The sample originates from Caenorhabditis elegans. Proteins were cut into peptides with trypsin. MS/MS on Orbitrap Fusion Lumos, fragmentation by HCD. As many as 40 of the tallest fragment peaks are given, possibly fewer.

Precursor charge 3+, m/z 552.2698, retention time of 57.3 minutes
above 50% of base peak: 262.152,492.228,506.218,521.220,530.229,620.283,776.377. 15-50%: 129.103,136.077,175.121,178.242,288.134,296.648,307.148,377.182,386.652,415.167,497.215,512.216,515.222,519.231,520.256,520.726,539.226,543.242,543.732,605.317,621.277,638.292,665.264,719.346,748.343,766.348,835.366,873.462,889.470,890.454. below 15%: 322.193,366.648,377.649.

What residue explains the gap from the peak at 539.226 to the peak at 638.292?
For a gap of 99.066, the match is valine (V), with residue mass 99.068.

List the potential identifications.
ESGHQVQIGNINAC[Carbamidomethyl]K [99%]

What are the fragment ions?
129.103,y1-H2O
307.148,y2
492.228,y4
521.220,b5-H2O
539.226,b5
605.317,y5
620.283,b6-H2O
621.277,b6-NH3
638.292,b6
719.346,y6
748.343,b7-H2O
766.348,b7
776.377,y7
889.470,y8

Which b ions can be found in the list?
b5, b6 and b7.

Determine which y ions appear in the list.
y2, y4, y5, y6, y7 and y8.

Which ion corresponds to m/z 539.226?
m/z: 539.226 | Ion: b5 | Description: the first 5 residues (ESGHQ), charge 1+